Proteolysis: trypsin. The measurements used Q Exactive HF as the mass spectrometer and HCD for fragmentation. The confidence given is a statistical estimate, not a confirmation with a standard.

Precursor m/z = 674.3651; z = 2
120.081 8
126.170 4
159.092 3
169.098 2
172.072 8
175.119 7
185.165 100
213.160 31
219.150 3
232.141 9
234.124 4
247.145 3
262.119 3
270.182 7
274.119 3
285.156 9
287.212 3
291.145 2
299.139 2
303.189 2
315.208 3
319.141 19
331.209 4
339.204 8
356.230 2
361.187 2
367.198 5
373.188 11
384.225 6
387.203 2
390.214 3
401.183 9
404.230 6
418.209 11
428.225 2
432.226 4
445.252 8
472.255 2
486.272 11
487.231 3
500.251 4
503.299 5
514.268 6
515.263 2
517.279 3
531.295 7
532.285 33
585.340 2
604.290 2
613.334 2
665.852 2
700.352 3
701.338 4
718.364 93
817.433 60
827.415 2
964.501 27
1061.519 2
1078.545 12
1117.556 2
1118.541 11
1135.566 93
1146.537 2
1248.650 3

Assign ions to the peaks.
a2 (185.165); y6 (718.364); y10 (1135.566); y7 (817.433); y5 (532.285); b2 (213.160); y8 (964.501); int. GNF (319.141); y9 (1078.545); y10-NH3 (1118.541); int. GNFV (418.209); int. VWS (373.188); y2 (232.141); int. LGN (285.156); int. GN (172.072); Imm-F (120.081); y4 (445.252); y1 (175.119); b3 (270.182); b5 (531.295); b5-NH3 (514.268); b4 (384.225); a5 (503.299); b4-NH3 (367.198); y6-NH3 (701.338); int. LGNF (432.226); y3 (331.209); int. NF-CO (234.124); int. WS (274.119); int. NF (262.119); y11 (1248.650); y6-H2O (700.352); Imm-W (159.092); int. FV (247.145); int. FV-CO (219.150); int. VWSN (487.231); int. NFV (361.187); b6-NH3 (613.334); y4-NH3 (428.225); y10-H2O (1117.556); y5-NH3 (515.263); prec-NH3++ (665.852); y9-NH3 (1061.519); a4 (356.230)

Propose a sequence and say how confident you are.
1) VLGNFVWSNVGR (0.99)

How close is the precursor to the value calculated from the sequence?
We calculate m/z 674.3620, so the error is +4.5 ppm.

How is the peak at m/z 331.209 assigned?
m/z 331.209 is assigned as y3, that is, the last 3 residues (VGR), charge 1+.

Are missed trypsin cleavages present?
Zero missed sites.